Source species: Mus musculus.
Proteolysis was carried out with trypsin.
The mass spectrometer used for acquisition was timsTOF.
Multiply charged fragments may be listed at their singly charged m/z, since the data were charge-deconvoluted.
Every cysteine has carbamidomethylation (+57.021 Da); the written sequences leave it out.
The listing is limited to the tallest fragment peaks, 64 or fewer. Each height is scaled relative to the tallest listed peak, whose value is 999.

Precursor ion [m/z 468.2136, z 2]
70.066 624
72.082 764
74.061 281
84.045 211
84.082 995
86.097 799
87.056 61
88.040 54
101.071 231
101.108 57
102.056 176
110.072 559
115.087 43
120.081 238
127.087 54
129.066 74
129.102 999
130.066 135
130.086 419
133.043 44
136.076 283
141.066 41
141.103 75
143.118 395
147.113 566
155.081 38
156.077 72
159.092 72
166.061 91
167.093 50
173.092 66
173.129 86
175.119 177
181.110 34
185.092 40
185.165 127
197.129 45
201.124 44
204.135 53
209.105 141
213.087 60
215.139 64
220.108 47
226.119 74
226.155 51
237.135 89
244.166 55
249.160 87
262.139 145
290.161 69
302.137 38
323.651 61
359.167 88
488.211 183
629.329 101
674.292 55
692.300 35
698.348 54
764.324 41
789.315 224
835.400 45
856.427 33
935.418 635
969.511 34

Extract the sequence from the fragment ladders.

From precursor m/z 468.2136 and charge 2+, the neutral mass comes to 934.413 Da.

With water plus a proton (19.018) as the starting point, the y ladder from the C-terminus reads:
y1 147.113: +128.095 = K
y2 262.139: +115.026 = D
y 692.300: +430.161 = a gap, left open
Step from the last y ion to MH+: 243.12 = perhaps D + K, or G + W, or R + S (order unknown)

From the N-terminus, the b series, with one proton (1.007) as its origin:
b 359.167: +358.160 = a gap, left open
b 488.211: +129.044 = E
b 674.292: +186.081 = W
b 789.315: +115.023 = D
Beyond the last b ion, up to the whole peptide (MH+, less water): 128.09 = K

Across the two ladders, b 359.167 to the complement of y 692.300: 115.04 = D

That gives <gap 243.12>DEWDK; these steps do not settle the rest.

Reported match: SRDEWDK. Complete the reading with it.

- SR: calculated 243.133, observed 243.12
The peptide's calculated mass is 934.414 Da.

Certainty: confident, 99%
Assignments: 84.045 is imm E-H2O, 84.082 is imm K-NH3, 88.040 is imm D, 101.108 is imm K, 102.056 is imm E, 129.102 is y1-H2O, 130.086 is y1-NH3, 147.113 is y1, 159.092 is imm W, 262.139 is y2, 359.167 is b3, 488.211 is b4, 674.292 is b5, 692.300 is y5, 789.315 is b6, 935.418 is precursor